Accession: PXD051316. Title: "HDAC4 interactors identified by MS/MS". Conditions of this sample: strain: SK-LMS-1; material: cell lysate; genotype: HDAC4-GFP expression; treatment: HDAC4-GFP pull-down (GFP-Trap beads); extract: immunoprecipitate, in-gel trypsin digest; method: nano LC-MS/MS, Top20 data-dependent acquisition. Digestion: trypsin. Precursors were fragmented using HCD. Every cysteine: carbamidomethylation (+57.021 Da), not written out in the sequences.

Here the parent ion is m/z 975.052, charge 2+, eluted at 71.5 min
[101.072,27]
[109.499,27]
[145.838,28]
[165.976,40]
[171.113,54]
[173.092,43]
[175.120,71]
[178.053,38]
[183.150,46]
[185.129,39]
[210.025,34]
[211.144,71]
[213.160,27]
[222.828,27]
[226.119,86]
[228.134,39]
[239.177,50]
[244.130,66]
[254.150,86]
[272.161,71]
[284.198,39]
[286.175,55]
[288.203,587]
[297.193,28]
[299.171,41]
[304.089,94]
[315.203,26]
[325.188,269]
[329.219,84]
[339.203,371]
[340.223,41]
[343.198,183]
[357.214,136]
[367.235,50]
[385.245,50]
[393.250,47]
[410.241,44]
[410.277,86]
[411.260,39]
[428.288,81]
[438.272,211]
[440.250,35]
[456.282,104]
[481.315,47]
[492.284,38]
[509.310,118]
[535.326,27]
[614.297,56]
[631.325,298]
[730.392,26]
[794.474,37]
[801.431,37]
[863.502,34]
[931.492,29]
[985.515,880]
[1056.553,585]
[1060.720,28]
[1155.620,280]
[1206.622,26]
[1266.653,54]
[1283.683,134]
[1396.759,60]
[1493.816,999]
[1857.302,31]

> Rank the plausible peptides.
VATALPLQVAPSAVPMDLR
Certainty: 99%

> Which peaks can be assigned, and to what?
- y14, 1493.816
- y9, 985.515
- y2, 288.203
- y10, 1056.553
- int(PLQ), 339.203
- y5, 631.325
- y11, 1155.620
- b4-H2O, 325.188
- b5-H2O, 438.272
- b4, 343.198
- int(ATAL), 357.214
- y12, 1283.683
- int(PLQVA), 509.310
- b5, 456.282
- int(ATA-H2O), 226.119
- b3-H2O, 254.150
- a5, 428.288
- b3, 272.161
- int(LP), 211.144
- y1, 175.120
- int(ATA), 244.130
- y13, 1396.759
- y5-NH3, 614.297
- int(TAL), 286.175
- y12-NH3, 1266.653
- b2, 171.113
- int(LP-CO), 183.150
- int(AT), 173.092
- int(QVA), 299.171
- int(AL), 185.129
- int(QV), 228.134
- y7, 801.431
- b8, 794.474
- Q immonium, 101.072
- b6-H2O, 535.326
- a4, 315.203
- y6, 730.392

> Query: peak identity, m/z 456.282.
The annotation at m/z 456.282 is b5, which stands for the first 5 residues (VATAL), charge 1+.

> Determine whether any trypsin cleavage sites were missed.
Missed sites: 0.

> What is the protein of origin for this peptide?
Histone deacetylase 4 (HDAC4, P56524), residues 34 to 52.